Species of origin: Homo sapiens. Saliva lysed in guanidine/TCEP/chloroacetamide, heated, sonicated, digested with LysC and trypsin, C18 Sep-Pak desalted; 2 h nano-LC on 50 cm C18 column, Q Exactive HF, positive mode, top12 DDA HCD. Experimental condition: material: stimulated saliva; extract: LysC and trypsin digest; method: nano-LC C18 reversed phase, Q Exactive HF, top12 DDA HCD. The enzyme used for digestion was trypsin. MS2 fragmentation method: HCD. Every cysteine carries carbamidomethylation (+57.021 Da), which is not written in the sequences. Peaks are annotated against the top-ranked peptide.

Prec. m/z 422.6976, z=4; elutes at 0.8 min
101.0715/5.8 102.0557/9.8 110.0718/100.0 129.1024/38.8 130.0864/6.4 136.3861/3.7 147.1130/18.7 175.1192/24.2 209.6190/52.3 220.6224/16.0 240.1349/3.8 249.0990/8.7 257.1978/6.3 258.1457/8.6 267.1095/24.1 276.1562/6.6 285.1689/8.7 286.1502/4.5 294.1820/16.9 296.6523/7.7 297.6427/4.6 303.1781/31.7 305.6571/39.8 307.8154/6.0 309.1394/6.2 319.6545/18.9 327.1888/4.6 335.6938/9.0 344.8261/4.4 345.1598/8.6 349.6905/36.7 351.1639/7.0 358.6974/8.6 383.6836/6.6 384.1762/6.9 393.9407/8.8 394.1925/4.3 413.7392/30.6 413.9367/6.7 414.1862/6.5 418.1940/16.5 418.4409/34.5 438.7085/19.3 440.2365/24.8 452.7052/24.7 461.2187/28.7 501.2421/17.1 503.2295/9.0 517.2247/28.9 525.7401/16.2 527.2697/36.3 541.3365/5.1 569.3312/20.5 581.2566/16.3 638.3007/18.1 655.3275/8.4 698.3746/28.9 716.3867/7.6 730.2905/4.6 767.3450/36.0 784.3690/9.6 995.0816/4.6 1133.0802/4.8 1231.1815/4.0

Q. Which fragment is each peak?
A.
101.07: imm. Q
102.06: imm. E
110.07: imm. H
175.12: y1
220.62: y3 2+
249.10: HE-H2O internal
267.11: HE internal
285.17: y2-H2O
286.15: y2-NH3
303.18: y2
307.82: y7 3+
319.65: b5 2+
383.68: y6-H2O 2+
384.18: b6 2+
393.94: y12 4+
394.19: y12 4+ isotope
418.19: precursor-H2O 4+
418.44: precursor-NH3 4+
440.24: y3
452.71: b7 2+
461.22: y7 2+
501.24: b4
517.22: b8 2+
525.74: y8 2+
527.27: y4
581.26: b9 2+
638.30: b5
655.33: y5
767.35: b6
784.37: y6

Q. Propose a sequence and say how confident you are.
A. DRQTHEHEQSHQR
Confidence: secure
Close rivals: none in contention